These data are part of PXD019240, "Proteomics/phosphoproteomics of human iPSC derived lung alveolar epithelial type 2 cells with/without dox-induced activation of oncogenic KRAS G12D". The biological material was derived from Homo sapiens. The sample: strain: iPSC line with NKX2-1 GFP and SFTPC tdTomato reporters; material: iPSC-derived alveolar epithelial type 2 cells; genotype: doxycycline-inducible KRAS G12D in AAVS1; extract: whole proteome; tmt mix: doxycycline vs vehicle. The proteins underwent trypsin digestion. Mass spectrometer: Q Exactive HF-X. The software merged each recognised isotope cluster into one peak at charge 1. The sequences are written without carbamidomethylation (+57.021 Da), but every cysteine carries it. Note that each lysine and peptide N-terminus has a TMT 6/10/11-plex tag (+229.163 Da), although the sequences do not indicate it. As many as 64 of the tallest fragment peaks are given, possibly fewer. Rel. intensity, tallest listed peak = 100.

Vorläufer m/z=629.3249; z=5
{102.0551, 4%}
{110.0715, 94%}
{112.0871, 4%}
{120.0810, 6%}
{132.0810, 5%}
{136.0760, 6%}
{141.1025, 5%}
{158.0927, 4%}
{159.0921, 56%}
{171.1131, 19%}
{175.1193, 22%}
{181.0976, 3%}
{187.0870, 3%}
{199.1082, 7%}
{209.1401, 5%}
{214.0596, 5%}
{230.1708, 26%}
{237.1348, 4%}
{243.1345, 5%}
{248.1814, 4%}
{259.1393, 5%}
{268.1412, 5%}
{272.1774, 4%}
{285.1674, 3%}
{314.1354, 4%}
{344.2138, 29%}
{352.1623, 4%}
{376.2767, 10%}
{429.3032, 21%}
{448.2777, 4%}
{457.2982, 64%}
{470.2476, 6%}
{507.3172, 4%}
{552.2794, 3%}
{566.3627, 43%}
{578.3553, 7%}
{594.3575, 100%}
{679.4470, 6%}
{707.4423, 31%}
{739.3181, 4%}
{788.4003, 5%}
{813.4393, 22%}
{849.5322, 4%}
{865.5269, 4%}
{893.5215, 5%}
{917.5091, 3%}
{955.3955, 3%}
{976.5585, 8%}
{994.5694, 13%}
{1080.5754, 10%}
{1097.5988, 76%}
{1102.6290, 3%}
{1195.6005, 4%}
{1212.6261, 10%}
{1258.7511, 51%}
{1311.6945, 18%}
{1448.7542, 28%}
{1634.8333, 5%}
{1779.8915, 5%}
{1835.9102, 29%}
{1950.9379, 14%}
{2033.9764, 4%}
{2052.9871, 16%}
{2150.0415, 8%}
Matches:
* NIHLWTPTDGGSWHVDQRPFVGHTR, 99%
Modifications: only the fixed ones
Share of listed intensity explained: 82%
Backbone bonds with an ion: 16 of 24
Protein: Glutamate-rich WD repeat-containing protein 1 (GRWD1, Q9BQ67)
Residues: 238-262
Peak labels:
594.3575	b3
110.0715	imm. H
1097.5988	y9
457.2982	b2
159.0921	imm. W
566.3627	a3
707.4423	b4
344.2138	b1
1835.9102	y16
1448.7542	y12
230.1708	tag ion
175.1193	y1
813.4393	y7
429.3032	a2
171.1131	int TP-CO
1311.6945	y11
1950.9379	y17
994.5694	b6
1212.6261	y10
1080.5754	y9-NH3
976.5585	b6-H2O
199.1082	int TP
120.0810	imm. F
470.2476	y4
679.4470	a4
1634.8333	y13
893.5215	b5
209.1401	int HV-CO
259.1393	y2-NH3
352.1623	int HVD
314.1354	int PTD
237.1348	int HV
112.0871	imm. R-NH3
2033.9764	y18-H2O
158.0927	y1-NH3
1195.6005	y10-NH3
865.5269	a5
285.1674	int QR
181.0976	int TP-H2O